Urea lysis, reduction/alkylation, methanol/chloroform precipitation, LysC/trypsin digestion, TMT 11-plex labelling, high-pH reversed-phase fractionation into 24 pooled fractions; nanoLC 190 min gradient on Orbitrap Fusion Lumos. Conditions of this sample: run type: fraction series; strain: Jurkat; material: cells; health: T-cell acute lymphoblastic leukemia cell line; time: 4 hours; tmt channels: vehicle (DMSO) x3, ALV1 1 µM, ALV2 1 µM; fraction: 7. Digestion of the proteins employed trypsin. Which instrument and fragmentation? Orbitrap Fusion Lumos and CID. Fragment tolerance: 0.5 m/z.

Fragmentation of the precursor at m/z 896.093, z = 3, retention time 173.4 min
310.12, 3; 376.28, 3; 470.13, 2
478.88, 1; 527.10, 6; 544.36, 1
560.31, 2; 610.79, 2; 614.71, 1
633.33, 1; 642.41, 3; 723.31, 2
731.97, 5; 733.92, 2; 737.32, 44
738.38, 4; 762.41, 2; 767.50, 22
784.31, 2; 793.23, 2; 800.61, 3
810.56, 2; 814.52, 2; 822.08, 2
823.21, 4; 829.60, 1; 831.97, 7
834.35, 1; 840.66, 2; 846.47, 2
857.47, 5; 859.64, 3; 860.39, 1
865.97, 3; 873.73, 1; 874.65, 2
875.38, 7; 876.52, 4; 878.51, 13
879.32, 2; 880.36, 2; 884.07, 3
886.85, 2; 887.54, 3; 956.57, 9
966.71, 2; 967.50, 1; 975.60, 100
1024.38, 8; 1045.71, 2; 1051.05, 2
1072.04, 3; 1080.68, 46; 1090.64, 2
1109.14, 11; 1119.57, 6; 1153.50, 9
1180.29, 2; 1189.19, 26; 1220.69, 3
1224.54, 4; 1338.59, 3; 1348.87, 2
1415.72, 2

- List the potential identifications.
  [TMT6plex]-IADISQVYTQNAEMRPLGC[Carbamidomethyl]C[Carbamidomethyl]M, almost certain

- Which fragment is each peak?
  975.60 b15^2 | 1080.68 b17^2 | 737.32 y6 | 1189.19 b19^2 | 767.50 b12^2 | 1109.14 b18^2 | 1153.50 y9 | 956.57 b7 | 1024.38 y8 | 831.97 b13^2 | 875.38 y7-18 | 1119.57 b8 | 527.10 y4 | 857.47 b6 | 731.97 b11^2 | 738.38 y6 M+1 | 876.52 y7-18 M+1 | 1224.54 y10 | 1220.69 b9 | 310.12 y2 | 865.97 y14^2 | 642.41 b4 | 1338.59 y11 | 1348.87 b10